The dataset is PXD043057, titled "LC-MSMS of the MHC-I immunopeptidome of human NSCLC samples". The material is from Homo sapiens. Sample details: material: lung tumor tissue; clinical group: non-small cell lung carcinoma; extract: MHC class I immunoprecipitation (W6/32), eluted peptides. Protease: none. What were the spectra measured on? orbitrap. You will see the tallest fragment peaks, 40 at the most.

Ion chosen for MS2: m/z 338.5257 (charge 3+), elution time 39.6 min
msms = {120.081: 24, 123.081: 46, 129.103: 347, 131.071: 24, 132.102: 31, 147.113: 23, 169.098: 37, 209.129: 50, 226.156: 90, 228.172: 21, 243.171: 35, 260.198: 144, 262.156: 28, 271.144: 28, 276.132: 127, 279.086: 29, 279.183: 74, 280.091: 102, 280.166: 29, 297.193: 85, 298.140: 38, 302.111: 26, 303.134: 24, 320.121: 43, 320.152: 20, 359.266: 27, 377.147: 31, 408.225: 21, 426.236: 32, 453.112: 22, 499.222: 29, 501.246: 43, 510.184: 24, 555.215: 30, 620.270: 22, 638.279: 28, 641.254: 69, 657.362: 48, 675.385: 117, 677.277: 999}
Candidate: KPAENDVKL
Certainty: 0.99
Alternatives: none found
Error: -0.0 ppm
Bond coverage: 6 of 8
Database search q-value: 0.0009
Protein: Ubiquitin-like domain-containing CTD phosphatase 1 (UBLCP1, Q8WVY7)
Observed mass: 1012.555 Da
Residues the ladder does not order: K1-P2, N5-D6
Fragment annotation: 132.102 [y1 +L]; 260.198 [y2 +K]; 359.266 [y3 +V]; 226.156 [b2 +KP]; 297.193 [b3 +A]; 426.236 [b4 +E]; 243.171 [y2-NH3]; 209.129 [b2-NH3]; 279.183 [b3-H2O]; 280.166 [b3-NH3]; 408.225 [b4-H2O]; 638.279 [b6-NH3]; 298.140 [internal PAE]